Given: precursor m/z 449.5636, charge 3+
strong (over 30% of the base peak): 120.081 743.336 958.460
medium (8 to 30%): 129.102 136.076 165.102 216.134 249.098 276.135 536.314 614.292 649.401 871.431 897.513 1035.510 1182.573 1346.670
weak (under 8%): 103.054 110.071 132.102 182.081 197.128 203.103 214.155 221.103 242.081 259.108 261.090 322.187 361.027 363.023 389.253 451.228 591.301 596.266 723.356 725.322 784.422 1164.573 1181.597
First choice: FQISKEYERF
Conf.: very high, 99%
Calculated monoisotopic mass: 1345.6667 Da; Share of listed intensity explained: 67%; Neutral mass: 1345.669 Da; Order taken from the database: F1-Q2
Annotated peaks: 120.081: immonium F | 136.076: immonium Y | 216.134: SK internal | 259.108: b2-NH3+ | 276.135: b2+ | 322.187: y2+ | 451.228: y3+ | 591.301: b9++ | 614.292: y4+ | 725.322: y5-H2O+ | 743.336: y5+ | 871.431: y6+ | 958.460: y7+ | 1164.573: b9-NH3+ | 1181.597: b9+ | 1182.573: y9-NH3+ | 1346.670: prec+

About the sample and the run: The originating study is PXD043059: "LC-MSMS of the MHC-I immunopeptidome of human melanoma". Sample origin: Homo sapiens. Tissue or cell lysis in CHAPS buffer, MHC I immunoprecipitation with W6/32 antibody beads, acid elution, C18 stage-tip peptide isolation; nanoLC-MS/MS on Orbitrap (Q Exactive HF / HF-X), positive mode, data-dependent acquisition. Experimental condition: extract: MHC class I immunoprecipitated peptides. Which protease was used? None; the peptides were measured undigested.